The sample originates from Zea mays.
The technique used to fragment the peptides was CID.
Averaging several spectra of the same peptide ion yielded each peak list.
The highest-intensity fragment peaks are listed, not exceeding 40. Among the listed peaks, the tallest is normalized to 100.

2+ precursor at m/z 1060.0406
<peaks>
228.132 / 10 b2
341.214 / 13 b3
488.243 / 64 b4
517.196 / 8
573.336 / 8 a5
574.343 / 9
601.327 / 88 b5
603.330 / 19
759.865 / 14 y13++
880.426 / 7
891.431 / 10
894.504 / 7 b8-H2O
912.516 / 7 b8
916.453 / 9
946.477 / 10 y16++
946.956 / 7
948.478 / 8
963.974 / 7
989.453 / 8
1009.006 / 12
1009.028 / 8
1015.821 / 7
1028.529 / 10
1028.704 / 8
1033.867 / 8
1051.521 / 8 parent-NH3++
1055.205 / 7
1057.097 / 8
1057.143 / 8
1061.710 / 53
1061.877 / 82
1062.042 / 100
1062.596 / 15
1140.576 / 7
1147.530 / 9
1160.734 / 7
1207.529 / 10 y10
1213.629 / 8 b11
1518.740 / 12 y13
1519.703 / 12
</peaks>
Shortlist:
1. NILM(+15.99)IPTISDVSTVEEWR (90%)
PTMs: oxidation on M4
Bonds covered: 6 of 17
Residues the ladder does not order: N1-I2, P6-I8, S9-V11, S12-R18